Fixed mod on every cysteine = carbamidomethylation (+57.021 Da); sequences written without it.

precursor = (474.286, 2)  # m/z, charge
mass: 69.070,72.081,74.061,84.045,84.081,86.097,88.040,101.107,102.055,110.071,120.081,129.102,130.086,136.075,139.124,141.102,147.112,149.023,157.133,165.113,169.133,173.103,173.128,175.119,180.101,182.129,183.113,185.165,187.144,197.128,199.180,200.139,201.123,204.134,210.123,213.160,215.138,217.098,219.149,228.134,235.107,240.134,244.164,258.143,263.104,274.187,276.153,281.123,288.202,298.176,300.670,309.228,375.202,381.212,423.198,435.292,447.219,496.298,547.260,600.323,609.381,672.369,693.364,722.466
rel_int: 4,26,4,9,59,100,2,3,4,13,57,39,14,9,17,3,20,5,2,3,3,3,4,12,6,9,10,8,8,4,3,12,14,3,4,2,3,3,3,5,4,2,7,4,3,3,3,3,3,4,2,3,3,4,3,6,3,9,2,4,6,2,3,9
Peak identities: y1 +K = 147.11; y1-H2O = 129.10; y1-NH3 = 130.09; y2-H2O = 200.14; y2-NH3 = 201.12; b5-NH3 = 600.32; a1 = 101.11; int NFL = 375.20; immonium K-NH3 = 84.08; immonium L/I = 86.10; immonium F = 120.08
ID: KNFLNLAK
Confidence in the match: 60%
Observed mass: 946.557 Da

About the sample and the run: Sample from Schistosoma mansoni. Sample conditions: material: male posterior third (back end); time: adult, 45 days after mouse infection; sex: male. The protease used was trypsin.